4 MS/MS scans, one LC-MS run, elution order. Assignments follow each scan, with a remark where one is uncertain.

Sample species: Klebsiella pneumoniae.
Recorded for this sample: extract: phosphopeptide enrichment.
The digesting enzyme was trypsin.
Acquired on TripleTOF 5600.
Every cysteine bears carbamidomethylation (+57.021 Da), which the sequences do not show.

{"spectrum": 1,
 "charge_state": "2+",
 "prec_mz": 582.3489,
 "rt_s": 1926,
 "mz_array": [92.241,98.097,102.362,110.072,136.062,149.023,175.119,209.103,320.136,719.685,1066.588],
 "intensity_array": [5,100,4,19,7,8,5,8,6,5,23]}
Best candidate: HALSILPSVAR
Confidence in the match: 60%
Fragment assignments:
110.072  H immonium
209.103  b2
175.119  y1

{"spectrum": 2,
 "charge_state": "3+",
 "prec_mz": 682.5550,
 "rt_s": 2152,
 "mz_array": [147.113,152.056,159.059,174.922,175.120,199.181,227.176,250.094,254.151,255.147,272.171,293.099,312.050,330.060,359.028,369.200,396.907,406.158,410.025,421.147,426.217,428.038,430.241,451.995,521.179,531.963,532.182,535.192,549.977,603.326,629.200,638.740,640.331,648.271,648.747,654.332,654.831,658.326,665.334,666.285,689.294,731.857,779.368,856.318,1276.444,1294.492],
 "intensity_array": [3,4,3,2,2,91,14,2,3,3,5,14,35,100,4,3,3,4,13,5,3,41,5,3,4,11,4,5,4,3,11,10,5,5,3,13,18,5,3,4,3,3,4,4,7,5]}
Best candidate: no peptide assigned

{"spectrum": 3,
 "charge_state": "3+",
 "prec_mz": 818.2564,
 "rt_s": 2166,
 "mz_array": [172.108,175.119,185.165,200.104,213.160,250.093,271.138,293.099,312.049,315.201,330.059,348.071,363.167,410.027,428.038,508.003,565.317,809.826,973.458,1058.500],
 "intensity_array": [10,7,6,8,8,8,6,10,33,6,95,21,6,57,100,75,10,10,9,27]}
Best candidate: no confident match

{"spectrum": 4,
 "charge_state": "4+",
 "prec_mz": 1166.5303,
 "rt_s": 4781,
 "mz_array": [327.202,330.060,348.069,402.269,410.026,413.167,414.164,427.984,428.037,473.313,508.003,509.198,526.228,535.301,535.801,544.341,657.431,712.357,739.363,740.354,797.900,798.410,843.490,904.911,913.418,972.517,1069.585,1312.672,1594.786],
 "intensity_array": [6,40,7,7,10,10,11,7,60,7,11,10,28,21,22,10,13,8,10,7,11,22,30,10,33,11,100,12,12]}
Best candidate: unidentified